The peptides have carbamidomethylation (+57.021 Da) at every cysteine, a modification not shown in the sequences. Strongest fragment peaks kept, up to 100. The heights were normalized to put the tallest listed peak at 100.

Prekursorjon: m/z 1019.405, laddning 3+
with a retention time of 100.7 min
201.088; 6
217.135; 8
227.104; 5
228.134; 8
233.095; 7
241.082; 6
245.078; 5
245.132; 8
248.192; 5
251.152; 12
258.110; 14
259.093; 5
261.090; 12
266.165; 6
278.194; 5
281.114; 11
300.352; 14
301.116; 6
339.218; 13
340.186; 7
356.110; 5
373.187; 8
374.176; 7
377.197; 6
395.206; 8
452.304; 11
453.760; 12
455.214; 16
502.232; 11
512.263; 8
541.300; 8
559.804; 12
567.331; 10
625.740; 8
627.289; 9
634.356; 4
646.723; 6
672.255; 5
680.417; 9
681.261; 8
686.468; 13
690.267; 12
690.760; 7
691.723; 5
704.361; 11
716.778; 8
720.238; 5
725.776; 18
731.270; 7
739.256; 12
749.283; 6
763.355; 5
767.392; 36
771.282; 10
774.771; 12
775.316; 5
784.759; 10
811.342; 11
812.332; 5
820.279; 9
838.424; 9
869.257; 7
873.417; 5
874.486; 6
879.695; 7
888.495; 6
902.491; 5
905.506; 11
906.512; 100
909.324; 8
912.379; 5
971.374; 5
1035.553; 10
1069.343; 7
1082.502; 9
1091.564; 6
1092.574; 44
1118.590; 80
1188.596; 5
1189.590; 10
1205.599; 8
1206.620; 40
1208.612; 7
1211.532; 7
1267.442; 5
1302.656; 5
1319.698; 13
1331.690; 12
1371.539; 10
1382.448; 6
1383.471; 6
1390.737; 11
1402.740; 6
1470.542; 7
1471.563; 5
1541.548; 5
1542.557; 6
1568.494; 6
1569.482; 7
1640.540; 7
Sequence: LHGGFDS(+79.97)DCS(+79.97)EDGEALNGEPELDLTSK(+4.03) (confidence 99%)
PTMs: phosphorylation on S7, phosphorylation on S10 and a SILAC label on K27
Formula: C119H180[2H]4N32O56P2S
Theoretical neutral mass: 3055.1981 Da
Share of listed intensity explained: 42%
Bond coverage: 15 of 26
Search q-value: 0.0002
From protein: GTP-binding protein 1 (GTPBP1, O00178)
Location: 38-64
Residues whose order the peaks leave open: L1-H2, G3-F5, S7-D8, S10-E14, P20-E21, T25-K27
Fragment annotation:
* 339.22 = y3
* 452.30 = y4
* 567.33 = y5
* 680.42 = y6
* 906.51 = y8
* 453.76 = y8(2+)
* 1035.55 = y9
* 1092.57 = y10
* 1206.62 = y11
* 1319.70 = y12
* 1390.74 = y13
* 251.15 = b2
* 512.26 = b5
* 627.29 = b6
* 909.32 = b8
* 1069.34 = b9
* 869.26 = b15(2+)
* 888.50 = y8-H2O
* 1188.60 = y11-H2O
* 1189.59 = y11-NH3
* 811.34 = b8-H3PO4
* 971.37 = b9-H3PO4
* 1382.45 = b12-H3PO4
* 691.72 = b12-H3PO4(2+)
* 720.24 = b13-H3PO4(2+)
* 1568.49 = b14-H3PO4
* 784.76 = b14-H3PO4(2+)
* 820.28 = b15-H3PO4(2+)
* 258.11 = int(GEA)
* 301.12 = int(NGE)
* 340.19 = int(PEL)
* 455.21 = int(PELD)

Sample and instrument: Organism of origin: Homo sapiens. The study asks why CD22BBz CAR T-cells respond poorly to antigen-low leukemia, using SILAC phosphoproteomics. CD22BBz CAR Jurkat cells were co-incubated for 15 minutes with NALM6 cells expressing wild-type or low CD22. Heavy and light CAR-Jurkat cells were mixed per replicate, with label-flip in two of four replicates. Experimental condition: strain: Jurkat (CD22BBz CAR clone) co-incubated with NALM6; material: cells; time: 15 min co-incubation; extract: phosphopeptides (TiO2 and Fe-NTA enrichment); fraction: high pH fraction 6. Protein digestion was performed with trypsin. Fragmentation: HCD; instrument: Q Exactive HF-X.